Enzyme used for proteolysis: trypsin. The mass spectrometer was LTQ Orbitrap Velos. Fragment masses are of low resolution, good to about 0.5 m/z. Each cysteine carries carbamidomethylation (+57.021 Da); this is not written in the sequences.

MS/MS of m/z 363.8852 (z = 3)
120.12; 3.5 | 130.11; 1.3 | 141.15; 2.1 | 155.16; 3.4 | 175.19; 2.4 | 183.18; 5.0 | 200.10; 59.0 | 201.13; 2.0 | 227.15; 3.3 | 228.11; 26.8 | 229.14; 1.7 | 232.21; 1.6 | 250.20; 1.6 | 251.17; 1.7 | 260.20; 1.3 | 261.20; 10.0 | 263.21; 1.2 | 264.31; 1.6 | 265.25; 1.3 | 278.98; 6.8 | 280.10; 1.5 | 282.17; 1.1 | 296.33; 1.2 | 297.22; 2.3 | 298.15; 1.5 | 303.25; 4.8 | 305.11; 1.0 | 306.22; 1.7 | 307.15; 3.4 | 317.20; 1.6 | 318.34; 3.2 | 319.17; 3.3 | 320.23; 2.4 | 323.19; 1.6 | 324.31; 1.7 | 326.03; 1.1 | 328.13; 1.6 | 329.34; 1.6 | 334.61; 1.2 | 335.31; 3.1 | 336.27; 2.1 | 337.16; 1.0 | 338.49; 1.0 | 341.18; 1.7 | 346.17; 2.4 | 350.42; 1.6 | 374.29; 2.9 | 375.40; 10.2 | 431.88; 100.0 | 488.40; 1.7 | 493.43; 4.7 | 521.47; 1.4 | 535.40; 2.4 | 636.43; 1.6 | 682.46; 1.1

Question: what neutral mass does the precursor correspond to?
The value is 1088.634 Da, the product of (m/z − 1.00728) and 3.

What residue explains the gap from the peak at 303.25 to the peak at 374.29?
The residue mass of alanine (A) is 71.04, which matches the gap of 71.04.

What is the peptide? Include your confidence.
* NILIDFAKR [99%]

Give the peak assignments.
175.19 -> y1; 303.25 -> y2; 374.29 -> y3; 261.20 -> y4++; 375.40 -> y6++; 431.88 -> y7++; 228.11 -> b2; 200.10 -> a2; 120.12 -> immonium F